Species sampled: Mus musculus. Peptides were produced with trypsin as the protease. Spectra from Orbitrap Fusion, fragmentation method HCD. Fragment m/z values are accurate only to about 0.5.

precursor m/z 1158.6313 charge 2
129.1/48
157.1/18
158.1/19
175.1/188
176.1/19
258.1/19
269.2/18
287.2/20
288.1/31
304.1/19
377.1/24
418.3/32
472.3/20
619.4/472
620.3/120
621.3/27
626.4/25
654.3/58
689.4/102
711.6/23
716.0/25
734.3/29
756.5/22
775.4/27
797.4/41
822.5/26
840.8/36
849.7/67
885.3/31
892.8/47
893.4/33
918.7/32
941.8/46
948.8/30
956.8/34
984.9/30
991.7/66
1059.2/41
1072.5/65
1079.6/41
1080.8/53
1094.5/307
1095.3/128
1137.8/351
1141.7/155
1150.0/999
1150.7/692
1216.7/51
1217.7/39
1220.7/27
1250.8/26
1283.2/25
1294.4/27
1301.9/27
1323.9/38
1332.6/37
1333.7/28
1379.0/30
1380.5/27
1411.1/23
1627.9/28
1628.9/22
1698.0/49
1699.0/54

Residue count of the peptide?
21 amino acid residues.

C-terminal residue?
R, arginine.

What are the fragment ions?
175.1,y1 +R
304.1,y2 +E
619.4,y5 +IAM
734.3,y6 +D
1072.5,y10
1332.6,y12 +LF
1627.9,y15 +PVV
1094.5,y20(2+)
258.1,b3 +EAG
689.4,b6 +FKR
1301.9,b12
1698.0,b16
157.1,y1-18
158.1,y1-17
287.2,y2-17
1079.6,b10-18
1080.8,b10-17
377.1,a4
1216.7,a11
1150.0,precursor-18(2+)
620.3,y5 isotope
1333.7,y12 isotope
1628.9,y15 isotope
1699.0,b16 isotope

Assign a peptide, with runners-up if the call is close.
EAGFKRPVVLFGPIADIAMER
Estimated confidence: firm

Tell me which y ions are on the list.
y1, y2, y5, y6, y10, y12, y15 and y20.

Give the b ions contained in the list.
b3, b6, b12 and b16.

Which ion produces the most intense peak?
The annotation at m/z 1150.0 is precursor-18(2+), which stands for the whole peptide after loss of water.